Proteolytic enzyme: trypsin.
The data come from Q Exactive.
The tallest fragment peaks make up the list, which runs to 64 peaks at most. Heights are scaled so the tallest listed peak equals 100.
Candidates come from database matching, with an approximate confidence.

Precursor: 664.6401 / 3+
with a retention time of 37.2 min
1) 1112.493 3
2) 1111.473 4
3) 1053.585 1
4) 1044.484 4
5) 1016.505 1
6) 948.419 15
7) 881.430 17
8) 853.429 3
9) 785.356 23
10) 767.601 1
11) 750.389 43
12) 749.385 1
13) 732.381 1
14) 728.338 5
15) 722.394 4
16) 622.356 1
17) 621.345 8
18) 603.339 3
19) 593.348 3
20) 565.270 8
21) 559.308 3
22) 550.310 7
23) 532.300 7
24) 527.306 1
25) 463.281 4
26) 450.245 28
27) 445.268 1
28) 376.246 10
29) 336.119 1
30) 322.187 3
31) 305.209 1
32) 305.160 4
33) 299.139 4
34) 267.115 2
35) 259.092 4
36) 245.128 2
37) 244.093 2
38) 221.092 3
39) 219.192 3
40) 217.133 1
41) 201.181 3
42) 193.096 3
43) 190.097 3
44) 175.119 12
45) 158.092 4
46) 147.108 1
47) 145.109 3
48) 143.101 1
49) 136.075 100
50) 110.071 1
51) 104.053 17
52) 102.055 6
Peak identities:
175.12 → y1
322.19 → y2
450.25 → y4
565.27 → y5
728.34 → y6
785.36 → y7
948.42 → y8
1111.47 → y9
376.25 → b1
463.28 → b2
550.31 → b3
621.35 → b4
750.39 → b5
881.43 → b6
1044.48 → b7
158.09 → y1-NH3
305.16 → y2-NH3
445.27 → b2-H2O
532.30 → b3-H2O
603.34 → b4-H2O
732.38 → b5-H2O
722.39 → a5
853.43 → a6
1016.51 → a7
193.10 → YG-CO internal
221.09 → YG internal
244.09 → DGA internal
336.12 → GYD internal
102.06 → immonium E
104.05 → immonium M
136.08 → immonium Y
305.21 → intact tag
Proposed peptides:
- [+304.2054]-ASSAEMYYGYDGAFR (confidence 99%)
Formula: C82[13C]7H126N21[15N]O28S | Monoisotopic mass: 1990.9038 Da | Intensity explained: 89% | Cleavages seen: 13 of 14 | Protein: Serotransferrin (B3VQI2) | Protein positions: 507-521 | Species: Ctenopharyngodon idella | Neutral mass: 1990.898 Da | Order taken from the database: G12-A13